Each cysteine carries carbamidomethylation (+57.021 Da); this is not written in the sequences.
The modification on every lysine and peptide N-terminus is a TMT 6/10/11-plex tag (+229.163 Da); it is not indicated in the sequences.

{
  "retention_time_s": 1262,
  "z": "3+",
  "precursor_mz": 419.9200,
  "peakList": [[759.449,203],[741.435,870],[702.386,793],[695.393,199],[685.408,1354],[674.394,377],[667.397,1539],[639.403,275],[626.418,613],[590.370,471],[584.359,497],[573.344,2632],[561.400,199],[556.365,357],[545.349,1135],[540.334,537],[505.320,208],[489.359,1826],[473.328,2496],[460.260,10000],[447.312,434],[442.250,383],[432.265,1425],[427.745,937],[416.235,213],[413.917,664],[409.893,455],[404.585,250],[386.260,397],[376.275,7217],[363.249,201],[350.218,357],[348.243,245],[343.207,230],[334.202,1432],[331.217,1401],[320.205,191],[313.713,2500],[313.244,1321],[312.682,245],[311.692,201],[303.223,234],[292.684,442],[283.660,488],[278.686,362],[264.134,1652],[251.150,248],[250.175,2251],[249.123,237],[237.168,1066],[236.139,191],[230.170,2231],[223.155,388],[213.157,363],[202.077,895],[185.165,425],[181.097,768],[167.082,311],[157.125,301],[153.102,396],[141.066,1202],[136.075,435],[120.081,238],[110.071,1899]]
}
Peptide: TEIET(-h2o)PK (prob. 0.90)
Molecular formula: C51[13C]8H98N10[15N]2O17; Calculated monoisotopic mass: 1256.7382 Da; Explained intensity: 60%; Bond coverage: 6 of 6; Precursor neutral mass: 1256.738 Da; Order not fixed by the main ion series: none
Assigned peaks:
153.102,internal T(-h2o)P-CO
181.097,internal T(-h2o)P
230.170,whole tag
237.168,y2 2+
278.686,y3 2+
303.223,a1
331.217,b1
334.202,y4-H2O 2+
343.207,y4 2+
376.275,y1
413.917,precursor-H2O 3+
432.265,a2
442.250,b2-H2O
460.260,b2
473.328,y2
545.349,a3
556.365,y3
573.344,b3
667.397,y4-H2O
674.394,a4
685.408,y4
702.386,b4

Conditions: Origin (species): Chryseobacterium sp. P567. Cleaved with trypsin. Run on Orbitrap Exploris 480, fragmented with HCD.